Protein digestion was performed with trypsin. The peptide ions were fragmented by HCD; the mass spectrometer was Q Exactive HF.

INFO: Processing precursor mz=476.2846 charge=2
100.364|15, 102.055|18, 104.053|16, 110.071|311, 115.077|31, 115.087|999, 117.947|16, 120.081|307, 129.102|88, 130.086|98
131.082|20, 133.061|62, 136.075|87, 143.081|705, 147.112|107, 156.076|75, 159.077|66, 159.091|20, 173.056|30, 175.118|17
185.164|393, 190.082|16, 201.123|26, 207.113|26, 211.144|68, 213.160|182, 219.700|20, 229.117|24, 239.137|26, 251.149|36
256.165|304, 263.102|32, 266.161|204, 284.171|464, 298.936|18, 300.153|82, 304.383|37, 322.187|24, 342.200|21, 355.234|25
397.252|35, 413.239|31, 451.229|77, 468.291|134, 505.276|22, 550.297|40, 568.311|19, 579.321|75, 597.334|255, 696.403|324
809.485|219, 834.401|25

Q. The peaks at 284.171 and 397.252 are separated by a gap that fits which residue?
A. Gap 113.081: leucine or isoleucine (L/I), residue mass 113.084.

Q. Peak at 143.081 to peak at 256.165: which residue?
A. The spacing comes out at 113.084. That corresponds to leucine or isoleucine (L/I), residue mass 113.084.

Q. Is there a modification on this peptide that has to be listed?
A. The answer is yes: carbamylation on the N-terminus.

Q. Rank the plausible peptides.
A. [Carbamyl]-VLVEAIHK
Confidence: strong, 90%

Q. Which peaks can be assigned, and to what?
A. 115.087 (a1), 143.081 (b1), 284.171 (y2), 185.164 (int. LV-28), 696.403 (y6), 110.071 (Imm-H), 256.165 (b2), 597.334 (y5), 809.485 (y7), 266.161 (y2-18), 213.160 (int. LV), 468.291 (y4), 147.112 (y1), 130.086 (y1-17), 129.102 (y1-18), 300.153 (int. VEA), 451.229 (int. EAIH), 579.321 (y5-18), 251.149 (int. IH), 397.252 (y3), 413.239 (int. LVEA), 201.123 (int. VE-28), 355.234 (b3), 229.117 (int. VE), 322.187 (int. AIH), 342.200 (int. LVE), 102.055 (Imm-E)

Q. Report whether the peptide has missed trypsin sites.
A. Zero.

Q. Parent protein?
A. Ribosomal protein L19 (PCOR1329_LOCUS19015, A0ABN9WTP6, Prorocentrum cordatum), residues 136 to 143; the same sequence is also encoded elsewhere (other genes: 2).

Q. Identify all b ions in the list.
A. b1, b2 and b3.